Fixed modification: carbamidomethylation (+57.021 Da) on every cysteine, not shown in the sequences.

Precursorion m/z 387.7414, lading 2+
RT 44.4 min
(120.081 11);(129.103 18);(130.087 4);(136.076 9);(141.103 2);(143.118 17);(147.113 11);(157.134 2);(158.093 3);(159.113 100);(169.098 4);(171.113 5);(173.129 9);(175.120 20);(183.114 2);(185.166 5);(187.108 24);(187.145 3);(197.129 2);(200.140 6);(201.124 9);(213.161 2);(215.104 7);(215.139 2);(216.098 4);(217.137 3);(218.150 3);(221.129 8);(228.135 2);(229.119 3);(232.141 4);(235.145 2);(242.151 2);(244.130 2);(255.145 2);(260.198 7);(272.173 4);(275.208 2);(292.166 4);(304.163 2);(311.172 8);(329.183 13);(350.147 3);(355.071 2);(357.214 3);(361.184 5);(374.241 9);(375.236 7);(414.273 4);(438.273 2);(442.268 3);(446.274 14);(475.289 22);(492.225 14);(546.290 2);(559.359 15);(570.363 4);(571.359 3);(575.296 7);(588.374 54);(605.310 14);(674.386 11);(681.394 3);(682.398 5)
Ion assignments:
159.113,a2
588.374,y5
187.108,b2
475.289,y4
129.103,y1-18
329.183,internal ITN
147.113,y1
374.241,y3
311.172,internal ITN-18
260.198,y2
200.140,internal NL-28
185.166,internal VI-28
130.087,y1-17
570.363,y5-18
216.098,internal TN
169.098,b2-18
357.214,y3-17
187.145,internal IT-28
442.268,internal ITNL
213.161,internal VI
215.139,internal IT
228.135,internal NL
197.129,internal IT-18
Call: SVITNLK (secure)
PTMs: none | Chemical formula: C34H63N9O11 | Monoisotopic mass: 773.4647 Da | Precursor error: +4.6 ppm | Taxon: Homo sapiens | Measured neutral mass: 773.468 Da | Order taken from the database: S1-V2

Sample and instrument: The sample was obtained from Homo sapiens. Digested with trypsin. These are HCD spectra acquired on Q Exactive.